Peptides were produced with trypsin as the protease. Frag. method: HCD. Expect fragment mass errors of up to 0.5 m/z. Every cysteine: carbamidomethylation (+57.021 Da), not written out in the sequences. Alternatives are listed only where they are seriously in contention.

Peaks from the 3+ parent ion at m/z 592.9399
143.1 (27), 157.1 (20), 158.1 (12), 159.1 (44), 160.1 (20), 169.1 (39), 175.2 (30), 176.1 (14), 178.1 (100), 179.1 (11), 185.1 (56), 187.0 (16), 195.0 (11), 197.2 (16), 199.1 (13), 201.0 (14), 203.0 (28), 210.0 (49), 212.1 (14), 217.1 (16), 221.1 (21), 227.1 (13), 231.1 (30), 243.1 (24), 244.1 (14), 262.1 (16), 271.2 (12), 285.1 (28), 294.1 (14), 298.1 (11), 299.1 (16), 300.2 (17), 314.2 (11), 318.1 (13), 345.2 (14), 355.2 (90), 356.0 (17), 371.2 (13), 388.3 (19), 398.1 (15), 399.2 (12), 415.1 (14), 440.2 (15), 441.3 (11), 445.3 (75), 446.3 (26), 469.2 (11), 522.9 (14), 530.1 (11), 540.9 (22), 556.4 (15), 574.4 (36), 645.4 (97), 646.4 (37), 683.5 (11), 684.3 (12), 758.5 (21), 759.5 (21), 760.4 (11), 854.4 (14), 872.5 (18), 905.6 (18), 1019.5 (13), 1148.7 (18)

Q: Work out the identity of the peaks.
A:
m/z 175.2: y1
m/z 388.3: y4
m/z 445.3: y5
m/z 574.4: y6
m/z 645.4: y7
m/z 758.5: y8
m/z 905.6: y9
m/z 1148.7: y12
m/z 231.1: b2
m/z 318.1: b3
m/z 872.5: b9
m/z 1019.5: b10
m/z 314.2: y3-NH3
m/z 371.2: y4-NH3
m/z 556.4: y6-H2O
m/z 300.2: b3-H2O
m/z 854.4: b9-H2O
m/z 446.3: y5 isotope
m/z 646.4: y7 isotope

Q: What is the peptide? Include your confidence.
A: DDSDPVGGEFLAEGGGVR
Conf.: 99%

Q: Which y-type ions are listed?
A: y1, y4, y5, y6, y7, y8, y9 and y12.

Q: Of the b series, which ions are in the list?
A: b2, b3, b9 and b10.

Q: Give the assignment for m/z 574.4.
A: The ion at m/z 574.4 is y6, corresponding to the last 6 residues (EGGGVR), charge 1+.

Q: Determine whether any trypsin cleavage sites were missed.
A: Missed sites: 0.